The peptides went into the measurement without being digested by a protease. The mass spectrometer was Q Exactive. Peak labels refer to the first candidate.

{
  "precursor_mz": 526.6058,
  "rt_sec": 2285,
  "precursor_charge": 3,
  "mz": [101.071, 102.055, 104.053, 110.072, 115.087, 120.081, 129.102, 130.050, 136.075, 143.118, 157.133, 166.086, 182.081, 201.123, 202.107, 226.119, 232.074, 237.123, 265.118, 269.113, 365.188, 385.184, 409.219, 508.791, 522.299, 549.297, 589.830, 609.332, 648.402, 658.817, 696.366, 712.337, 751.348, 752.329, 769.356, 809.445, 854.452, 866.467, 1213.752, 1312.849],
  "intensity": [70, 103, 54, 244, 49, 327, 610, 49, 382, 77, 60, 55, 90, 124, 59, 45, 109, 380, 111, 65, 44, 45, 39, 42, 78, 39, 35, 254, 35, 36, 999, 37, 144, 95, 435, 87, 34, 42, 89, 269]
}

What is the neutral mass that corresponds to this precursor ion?
The neutral mass is 1576.796 Da, from (m/z − 1.00728) × 3.

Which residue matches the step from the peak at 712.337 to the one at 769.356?
The difference is 57.019, which corresponds to glycine (G), residue mass 57.021.

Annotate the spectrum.
166.086 (y1+), 409.219 (y3+), 522.299 (y4+), 609.332 (y5+), 696.366 (y6+), 809.445 (y7+), 866.467 (y8+), 712.337 (b6+), 769.356 (b7+), 385.184 (b7++), 751.348 (b7-H2O+), 752.329 (b7-NH3+), 101.071 (a1+), 201.123 (int(IS)), 226.119 (int(QP)), 120.081 (immonium F)

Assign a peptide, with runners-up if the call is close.
QRQPDSGISSIRSF
Probability: 0.99